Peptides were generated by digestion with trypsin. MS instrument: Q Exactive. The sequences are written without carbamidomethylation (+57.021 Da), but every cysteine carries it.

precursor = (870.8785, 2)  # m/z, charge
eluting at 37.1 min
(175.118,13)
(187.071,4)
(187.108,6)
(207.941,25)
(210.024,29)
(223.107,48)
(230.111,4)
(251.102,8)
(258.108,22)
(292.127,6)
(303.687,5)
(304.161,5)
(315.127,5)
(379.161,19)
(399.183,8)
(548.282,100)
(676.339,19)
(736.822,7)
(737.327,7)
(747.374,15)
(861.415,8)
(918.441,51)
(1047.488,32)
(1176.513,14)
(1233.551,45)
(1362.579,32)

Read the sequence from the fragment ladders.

The precursor sits at m/z 870.8785 with charge 2+, so the neutral mass is 1739.742 Da.

Start at 19.018 (water plus a proton) and follow the y series from the C-terminus:
y1 175.118: +156.100 = R
y2 304.161: +129.043 = E
y4 548.282: +244.121 = maybe F + P, or L/I + M; order not shown
y5 676.339: +128.057 = Q
y6 747.374: +71.035 = A
y7 861.415: +114.041 = N
y8 918.441: +57.026 = G
y9 1047.488: +129.047 = E
y10 1176.513: +129.025 = E
y11 1233.551: +57.038 = G
y12 1362.579: +129.028 = E
Final y -> MH+: 378.17 = unidentified residues

In the b series, reading runs from the N-terminus and begins at a proton (1.007):
b2 251.102: +250.095 = maybe S + Y; order not shown
b3 379.161: +128.059 = Q

Sequence with mass gaps: [gap 250.095]QEGEEGNAQ[gap 244.121]ER.

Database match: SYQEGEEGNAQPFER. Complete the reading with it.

- SY: calculated 250.095, observed 250.095
- PF: calculated 244.121, observed 244.121
Its calculated mass is 1739.739 Da, and the precursor gives 1739.742.

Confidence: almost certain, 99%
Ion assignments: 175.118 (y1); 304.161 (y2); 548.282 (y4); 676.339 (y5); 747.374 (y6); 861.415 (y7); 918.441 (y8); 1047.488 (y9); 1176.513 (y10); 1233.551 (y11); 1362.579 (y12); 251.102 (b2); 379.161 (b3); 736.822 (y13-H2O++); 223.107 (a2); 187.071 (int(EG)); 230.111 (int(QE-CO)); 258.108 (int(QE)); 292.127 (int(YQ)); 315.127 (int(QEG)); 737.327 (y13-H2O++ isotope)